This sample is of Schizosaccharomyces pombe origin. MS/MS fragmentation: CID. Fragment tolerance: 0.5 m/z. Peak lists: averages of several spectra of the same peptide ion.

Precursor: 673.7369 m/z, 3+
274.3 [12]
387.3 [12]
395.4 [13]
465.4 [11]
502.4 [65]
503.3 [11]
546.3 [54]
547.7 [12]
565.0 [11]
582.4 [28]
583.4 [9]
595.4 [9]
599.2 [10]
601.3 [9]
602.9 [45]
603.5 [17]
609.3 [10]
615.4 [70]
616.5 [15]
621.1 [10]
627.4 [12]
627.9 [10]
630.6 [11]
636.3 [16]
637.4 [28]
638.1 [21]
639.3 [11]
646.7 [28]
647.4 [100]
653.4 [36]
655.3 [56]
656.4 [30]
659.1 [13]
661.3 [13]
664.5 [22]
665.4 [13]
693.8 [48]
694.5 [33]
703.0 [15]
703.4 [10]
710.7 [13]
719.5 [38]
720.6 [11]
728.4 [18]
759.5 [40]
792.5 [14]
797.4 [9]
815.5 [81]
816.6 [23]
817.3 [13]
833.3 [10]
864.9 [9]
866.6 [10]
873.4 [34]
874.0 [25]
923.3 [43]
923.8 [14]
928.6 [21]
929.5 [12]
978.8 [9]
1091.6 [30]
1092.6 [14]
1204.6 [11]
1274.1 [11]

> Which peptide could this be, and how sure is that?
ILQNLAGGPNIISLLDIVR (prob. 0.99)

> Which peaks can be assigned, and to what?
274.3 [y2], 387.3 [y3], 502.4 [y4], 503.3 [y4+i], 546.3 [b11(2+)], 582.4 [b5], 583.4 [b5+i], 602.9 [b12(2+)], 615.4 [y5], 616.5 [y5+i], 637.4 [b13-H2O(2+)], 653.4 [b6], 655.3 [y12(2+)], 703.0 [b14(2+)], 719.5 [y14(2+)], 728.4 [y6], 759.5 [b15(2+)], 815.5 [y7], 816.6 [y7+i], 817.3 [b16(2+)], 833.3 [y16(2+)], 873.4 [b17(2+)], 923.3 [b18(2+)], 928.6 [y8], 929.5 [y8+i], 1091.6 [b11], 1092.6 [b11+i]

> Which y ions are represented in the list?
y2, y3, y4, y5, y6, y7, y8, y12, y14 and y16.

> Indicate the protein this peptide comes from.
Casein kinase II subunit alpha (cka1, P40231), residues 88 to 106.

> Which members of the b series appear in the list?
b5, b6, b11, b12, b14, b15, b16, b17 and b18.

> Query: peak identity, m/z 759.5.
The m/z 759.5 peak is b15(2+), meaning the first 15 residues (ILQNLAGGPNIISLL), charge 2+.